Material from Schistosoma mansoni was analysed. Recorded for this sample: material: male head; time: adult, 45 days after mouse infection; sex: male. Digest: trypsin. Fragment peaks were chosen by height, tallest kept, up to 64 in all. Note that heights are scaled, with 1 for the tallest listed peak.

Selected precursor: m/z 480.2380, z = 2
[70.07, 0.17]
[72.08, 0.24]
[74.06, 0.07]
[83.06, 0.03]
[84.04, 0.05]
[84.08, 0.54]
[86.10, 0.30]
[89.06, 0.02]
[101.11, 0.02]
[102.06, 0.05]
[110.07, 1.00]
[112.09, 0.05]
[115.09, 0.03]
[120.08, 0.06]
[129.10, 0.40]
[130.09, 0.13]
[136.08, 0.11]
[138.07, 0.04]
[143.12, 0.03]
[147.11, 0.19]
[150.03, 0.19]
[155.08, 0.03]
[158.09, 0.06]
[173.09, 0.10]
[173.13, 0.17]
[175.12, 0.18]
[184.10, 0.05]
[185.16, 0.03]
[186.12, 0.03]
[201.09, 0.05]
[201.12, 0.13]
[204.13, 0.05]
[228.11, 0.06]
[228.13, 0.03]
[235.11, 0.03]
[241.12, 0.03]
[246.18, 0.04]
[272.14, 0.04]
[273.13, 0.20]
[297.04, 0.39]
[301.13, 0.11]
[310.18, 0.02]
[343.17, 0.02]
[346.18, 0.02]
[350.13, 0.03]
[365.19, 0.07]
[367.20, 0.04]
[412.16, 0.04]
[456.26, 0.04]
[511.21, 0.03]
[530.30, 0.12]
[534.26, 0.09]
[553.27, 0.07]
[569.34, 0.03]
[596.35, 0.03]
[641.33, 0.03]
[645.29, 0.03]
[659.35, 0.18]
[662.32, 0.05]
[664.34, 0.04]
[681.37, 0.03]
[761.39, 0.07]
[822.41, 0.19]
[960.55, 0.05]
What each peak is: 110.07 (imm H), 86.10 (imm L/I), 273.13 (a(2)), 822.41 (y(7)), 175.12 (y(1)), 659.35 (y(6)), 530.30 (y(5)), 136.08 (imm Y), 301.13 (b(2)), 158.09 (y(1)-NH3), 112.09 (imm R-NH3), 102.06 (imm E), 84.04 (imm E-H2O), 412.16 (b(3)-H2O), 272.14 (y(2)-NH3), 456.26 (y(4)-NH3), 350.13 (int YEG), 641.33 (y(6)-H2O), 343.17 (y(3)-NH3)
Top candidate: HYEGLANR (confident)
Mods: none | Calculated monoisotopic mass: 958.4621 Da | Backbone bonds with an ion: 4 of 7 | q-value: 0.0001 | Measured neutral mass: 958.461 Da | Order not shown by the fragments: G4-N7